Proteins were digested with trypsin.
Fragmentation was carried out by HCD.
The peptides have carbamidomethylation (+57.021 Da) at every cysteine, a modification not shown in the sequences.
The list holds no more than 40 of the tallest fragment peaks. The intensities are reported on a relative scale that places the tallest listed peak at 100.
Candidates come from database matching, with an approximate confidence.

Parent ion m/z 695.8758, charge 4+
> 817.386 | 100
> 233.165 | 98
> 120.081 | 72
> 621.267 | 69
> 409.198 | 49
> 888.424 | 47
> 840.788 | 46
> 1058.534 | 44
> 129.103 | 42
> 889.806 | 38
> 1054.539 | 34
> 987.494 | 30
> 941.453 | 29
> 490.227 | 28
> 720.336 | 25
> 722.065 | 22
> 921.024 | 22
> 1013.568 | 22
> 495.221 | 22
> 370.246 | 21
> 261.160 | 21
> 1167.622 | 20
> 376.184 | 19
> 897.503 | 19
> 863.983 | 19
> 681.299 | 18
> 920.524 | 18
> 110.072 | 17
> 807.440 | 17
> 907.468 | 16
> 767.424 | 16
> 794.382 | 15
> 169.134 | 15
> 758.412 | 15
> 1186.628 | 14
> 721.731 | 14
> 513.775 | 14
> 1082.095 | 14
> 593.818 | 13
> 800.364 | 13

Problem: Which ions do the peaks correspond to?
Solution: y4 at 490.227, y5 at 621.267, y6 at 720.336, y7 at 817.386, y7^2 at 409.198, y8 at 888.424, y9 at 987.494, y10 at 1058.534, y11 at 1186.628, y11^2 at 593.818, y15^2 at 807.440, y16^2 at 863.983, y17^2 at 920.524, y18^2 at 1013.568, y19^2 at 1082.095, y19^3 at 721.731, y22^3 at 840.788, y23^3 at 889.806, b2 at 261.160, b3 at 376.184, b7 at 941.453, b8 at 1054.539, b9 at 1167.622, b15^2 at 897.503, y1-H2O at 129.103, y7-NH3 at 800.364, a2 at 233.165, int KAVA at 370.246, int DEIH at 495.221, H immonium at 110.072, F immonium at 120.081, y19^3+i at 722.065, y17^2+i at 921.024

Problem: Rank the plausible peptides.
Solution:
* LFDEIHWIIVQSLKAVAPVMNNDK - 99%